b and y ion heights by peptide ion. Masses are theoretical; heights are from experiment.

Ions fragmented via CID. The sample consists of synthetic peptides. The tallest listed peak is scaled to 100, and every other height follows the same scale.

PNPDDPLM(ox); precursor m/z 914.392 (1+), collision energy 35
376.190/40.0 = y3
424.183/3.0 = b4
491.217/11.0 = y4
539.210/69.0 = b5
703.297/100.0 = y6
749.346/29.0 = b7
817.340/3.0 = y7

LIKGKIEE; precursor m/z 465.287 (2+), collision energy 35
148.060/3.0 = y1
227.175/19.0 = b2
277.103/2.0 = y2
352.203/81.0 = y6 2+
355.270/1.0 = b3
390.187/2.0 = y3
391.760/11.0 = b7 2+
408.745/15.0 = y7 2+
412.292/2.0 = b4
518.282/2.0 = y4
540.387/4.0 = b5
575.304/38.0 = y5
653.471/5.0 = b6
703.398/100.0 = y6
782.513/8.0 = b7
816.483/4.0 = y7

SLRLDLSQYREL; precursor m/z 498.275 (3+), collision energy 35
201.123/3.0 = b2
261.145/2.0 = y2
290.658/6.0 = y4 2+
293.171/2.0 = b5 2+
349.713/15.0 = b6 2+
354.687/29.0 = y5 2+
357.224/3.0 = b3
393.229/46.0 = b7 2+
398.203/33.0 = y6 2+
417.246/26.0 = y3
454.745/26.0 = y7 2+
457.259/35.0 = b8 2+
470.309/8.0 = b4
538.790/21.0 = b9 2+
568.801/2.0 = y9 2+
580.309/100.0 = y4
585.336/14.0 = b5
616.841/18.0 = b10 2+
646.852/14.0 = y10 2+
681.362/54.0 = b11 2+
698.420/39.0 = b6
708.367/49.0 = y5
785.452/20.0 = b7
795.400/8.0 = y6
913.510/5.0 = b8

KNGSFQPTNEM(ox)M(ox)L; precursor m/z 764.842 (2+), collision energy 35
279.137/3.0 = y2
426.173/5.0 = y3
534.267/9.0 = b5
555.215/2.0 = y4
662.326/84.0 = b6
669.258/6.0 = y5
699.295/12.0 = b12 2+
860.426/8.0 = b8
867.359/100.0 = y7
974.469/6.0 = b9
995.417/9.0 = y8
1103.512/6.0 = b10
1142.486/2.0 = y9
1250.547/6.0 = b11
1286.539/2.0 = y11